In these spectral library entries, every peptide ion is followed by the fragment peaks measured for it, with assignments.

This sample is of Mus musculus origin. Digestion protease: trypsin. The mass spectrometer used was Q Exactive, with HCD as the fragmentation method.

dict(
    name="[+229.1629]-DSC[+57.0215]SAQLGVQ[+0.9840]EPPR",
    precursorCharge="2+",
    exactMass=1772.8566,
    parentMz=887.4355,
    msms=[
    (112.087, 0.095, "imm. R-NH3"),
    (115.087, 0.042),
    (140.082, 0.059),
    (158.092, 0.031, "y1-NH3"),
    (158.118, 0.038),
    (175.119, 0.521, "y1"),
    (176.159, 0.094),
    (186.153, 0.043),
    (188.159, 0.041),
    (212.140, 0.172),
    (213.123, 0.037),
    (230.170, 0.469, "whole tag"),
    (248.181, 0.093),
    (255.146, 0.173, "y2-NH3"),
    (258.870, 0.032),
    (262.150, 0.053),
    (273.212, 0.098),
    (309.192, 0.095),
    (333.203, 0.042),
    (345.197, 0.444, "b1"),
    (351.214, 0.134, "y3-H2O"),
    (352.199, 0.227, "y3-NH3"),
    (369.224, 1.000, "y3"),
    (370.396, 0.033),
    (376.276, 0.113),
    (398.245, 0.038),
    (404.235, 0.045, "a2"),
    (432.229, 0.058, "b2"),
    (480.256, 0.056, "y4-H2O"),
    (498.267, 0.109, "y4"),
    (524.752, 0.038),
    (546.301, 0.046),
    (564.263, 0.132, "a3"),
    (592.259, 0.131, "b3"),
    (632.301, 0.031),
    (651.297, 0.042, "a4"),
    (679.292, 0.105, "b4"),
    (696.398, 0.098),
    (722.332, 0.043, "a5"),
    (726.376, 0.035, "y6"),
    (750.328, 0.121, "b5"),
    (783.401, 0.054, "y7"),
    (850.393, 0.113, "a6"),
    (856.363, 0.053),
    (856.460, 0.039),
    (878.385, 0.319, "b6"),
    (878.934, 0.034),
    (884.218, 0.034),
    (896.486, 0.056, "y8"),
    (991.469, 0.058, "b7"),
    (1048.495, 0.241, "b8"),
    (1147.555, 0.038, "b9"),
    (1253.654, 0.031),
    (1276.597, 0.096, "b10"),
    (1344.333, 0.034),
    (1398.386, 0.031),
    (1405.638, 0.103, "b11"),
    (1429.688, 0.038, "y13"),
    (1430.674, 0.115),
    (1433.732, 0.032),
    (1527.695, 0.034),
    (1617.724, 0.040),
    (1618.740, 0.161),
    (1660.063, 0.031)
]
)
Certainty: 99%

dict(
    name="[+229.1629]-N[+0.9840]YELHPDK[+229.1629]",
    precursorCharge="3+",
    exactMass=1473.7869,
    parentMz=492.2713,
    msms=[
    (102.056, 0.015, "imm. E"),
    (110.072, 1.000, "imm. H"),
    (110.080, 0.010),
    (111.069, 0.013),
    (156.077, 0.013),
    (158.118, 0.012),
    (166.061, 0.029),
    (173.150, 0.011),
    (175.157, 0.010),
    (176.160, 0.024),
    (178.134, 0.012),
    (185.092, 0.019, "int PD-CO"),
    (188.160, 0.020),
    (190.134, 0.011),
    (213.087, 0.016, "int PD"),
    (223.156, 0.024, "int LH-CO"),
    (230.170, 0.211, "whole tag"),
    (231.098, 0.012),
    (234.124, 0.031),
    (234.135, 0.012),
    (248.181, 0.080),
    (251.150, 0.051, "int LH"),
    (273.212, 0.048),
    (293.113, 0.010, "int YE"),
    (294.682, 0.091, "y3²⁺"),
    (331.254, 0.014),
    (345.197, 0.418, "b1"),
    (354.206, 0.017, "y4-H2O²⁺"),
    (363.211, 0.013, "y4²⁺"),
    (375.274, 0.014),
    (376.276, 0.528, "y1"),
    (430.230, 0.020),
    (431.230, 0.020),
    (433.239, 0.010),
    (473.294, 0.011, "y2-H2O"),
    (474.275, 0.018, "y2-NH3"),
    (508.261, 0.107, "b2"),
    (587.355, 0.012),
    (588.356, 0.375, "y3"),
    (609.309, 0.091, "a3"),
    (619.291, 0.010, "b3-H2O"),
    (636.300, 0.015),
    (637.304, 0.436, "b3"),
    (722.393, 0.114, "a4"),
    (750.387, 0.182, "b4"),
    (859.449, 0.021, "a5"),
    (887.450, 0.014, "b5")
]
)
Certainty: 99%